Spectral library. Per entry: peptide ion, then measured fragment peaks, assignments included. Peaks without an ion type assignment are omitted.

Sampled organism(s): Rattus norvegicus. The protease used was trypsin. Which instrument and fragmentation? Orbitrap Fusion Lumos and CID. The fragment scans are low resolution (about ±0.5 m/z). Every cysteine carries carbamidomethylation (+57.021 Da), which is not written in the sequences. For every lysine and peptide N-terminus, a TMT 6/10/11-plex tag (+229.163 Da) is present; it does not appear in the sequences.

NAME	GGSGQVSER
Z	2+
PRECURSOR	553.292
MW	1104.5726
#Ion m/z | rel. int. | Ion
175.1 | 15 | y1
338.2 | 7 | y6 2+
374.2 | 10 | y3-NH3
473.1 | 7 | y4-NH3
488.2 | 7 | b4
544.4 | 100 | prec-H2O 2+
616.3 | 41 | b5
687.3 | 12 | a6
715.3 | 43 | b6
784.3 | 6 | b7-H2O
802.3 | 12 | b7
913.4 | 7 | b8-H2O
931.4 | 52 | b8
932.2 | 7 | b8 isotope
Probability correct: 99%

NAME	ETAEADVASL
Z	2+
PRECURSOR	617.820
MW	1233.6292
#Ion m/z | rel. int. | Ion
219.1 | 13 | y2
272.1 | 4 | y3-H2O
290.0 | 8 | y3
504.3 | 8 | y5
575.2 | 6 | y6
608.8 | 100 | prec-H2O 2+
660.3 | 5 | b4
731.3 | 8 | b5
846.4 | 16 | b6
945.5 | 43 | b7
1016.5 | 47 | b8
Probability correct: 99%

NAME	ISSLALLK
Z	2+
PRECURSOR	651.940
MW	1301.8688
#Ion m/z | rel. int. | Ion
376.3 | 54 | y1
489.4 | 33 | y2 or a3
602.4 | 45 | y3
630.3 | 47 | b4
631.2 | 25 | b4 isotope
642.8 | 100 | prec-H2O 2+
673.5 | 33 | y4
701.5 | 34 | b5
786.7 | 28 | y5
814.6 | 29 | b6
927.6 | 25 | b7
960.7 | 57 | y7
Probability correct: 98%

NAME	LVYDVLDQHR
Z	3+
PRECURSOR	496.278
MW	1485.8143
#Ion m/z | rel. int. | Ion
278.2 | 6 | y4 2+
312.2 | 7 | y2
334.8 | 25 | y5 2+
384.4 | 39 | y6 2+
410.3 | 5 | b5 2+
423.1 | 3 | y3-NH3
440.2 | 14 | y3
441.6 | 6 | y7 2+
442.3 | 12 | b2
490.5 | 100 | prec-H2O 3+
555.2 | 51 | y4
556.3 | 11 | y4 isotope
605.4 | 7 | b3
656.8 | 3 | b9 2+
668.3 | 33 | y5
669.3 | 6 | y5 isotope
720.3 | 64 | b4
721.3 | 18 | b4 isotope
819.4 | 39 | b5
820.5 | 11 | b5 isotope
1047.6 | 4 | b7
Probability correct: 99%

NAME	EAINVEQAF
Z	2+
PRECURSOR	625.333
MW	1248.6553
#Ion m/z | rel. int. | Ion
237.2 | 21 | y2
365.2 | 15 | y3
494.2 | 33 | y4
616.4 | 79 | prec-H2O 2+
657.3 | 13 | b4
756.4 | 100 | b5
885.5 | 53 | b6
1013.6 | 75 | b7
Probability correct: 99%